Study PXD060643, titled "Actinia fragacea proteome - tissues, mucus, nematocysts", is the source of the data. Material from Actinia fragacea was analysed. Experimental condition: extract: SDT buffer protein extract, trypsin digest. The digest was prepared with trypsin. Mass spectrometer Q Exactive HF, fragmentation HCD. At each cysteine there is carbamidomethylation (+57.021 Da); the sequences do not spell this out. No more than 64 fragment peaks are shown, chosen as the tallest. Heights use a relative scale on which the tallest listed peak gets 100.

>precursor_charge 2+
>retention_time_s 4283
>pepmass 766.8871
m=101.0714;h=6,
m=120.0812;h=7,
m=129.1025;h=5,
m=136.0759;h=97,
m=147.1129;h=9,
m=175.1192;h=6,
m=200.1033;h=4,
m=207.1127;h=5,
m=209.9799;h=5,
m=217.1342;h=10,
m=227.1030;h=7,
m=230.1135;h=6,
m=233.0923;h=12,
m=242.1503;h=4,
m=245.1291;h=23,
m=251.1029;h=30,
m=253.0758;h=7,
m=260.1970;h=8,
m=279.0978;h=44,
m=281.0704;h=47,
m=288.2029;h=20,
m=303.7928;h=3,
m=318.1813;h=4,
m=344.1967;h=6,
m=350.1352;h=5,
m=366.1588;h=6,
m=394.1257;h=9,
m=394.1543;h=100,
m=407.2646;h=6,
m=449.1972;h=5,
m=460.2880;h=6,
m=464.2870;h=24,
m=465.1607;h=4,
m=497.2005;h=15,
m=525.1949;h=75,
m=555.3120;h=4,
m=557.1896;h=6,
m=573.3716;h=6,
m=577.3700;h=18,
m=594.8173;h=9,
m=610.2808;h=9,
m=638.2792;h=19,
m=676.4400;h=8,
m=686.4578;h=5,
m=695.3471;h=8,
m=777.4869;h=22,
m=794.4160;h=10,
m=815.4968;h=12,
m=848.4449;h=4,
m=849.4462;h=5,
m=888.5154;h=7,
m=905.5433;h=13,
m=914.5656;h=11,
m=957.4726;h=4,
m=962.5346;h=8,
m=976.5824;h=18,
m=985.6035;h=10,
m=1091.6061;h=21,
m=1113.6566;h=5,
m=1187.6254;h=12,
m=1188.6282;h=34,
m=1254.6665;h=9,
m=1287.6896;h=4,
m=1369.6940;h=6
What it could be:
1) YDYDAQTVIGFLK | 99%
Modified residues: none
Chemical formula: C72H105N15O22
Monoisotopic mass: 1531.7559 Da
Precursor error: +2.5 ppm
Cleavages seen: 12 of 12
Observed mass: 1531.760 Da
Termini: one end was not made by the enzyme
Explained peaks: 101.0714 (Imm-Q); 120.0812 (Imm-F); 129.1025 (y1-H2O); 136.0759 (Imm-Y); 147.1129 (y1); 251.1029 (a2); 260.1970 (y2); 279.0978 (b2); 318.1813 (IGF internal); 350.1352 (YDA internal); 394.1257 (DYD internal); 407.2646 (y3); 464.2870 (y4); 465.1607 (DYDA internal); 557.1896 (b4); 577.3700 (y5); 676.4400 (y6); 777.4869 (y7); 888.5154 (y8-NH3); 905.5433 (y8); 976.5824 (y9); 1091.6061 (y10); 1254.6665 (y11); 1369.6940 (y12)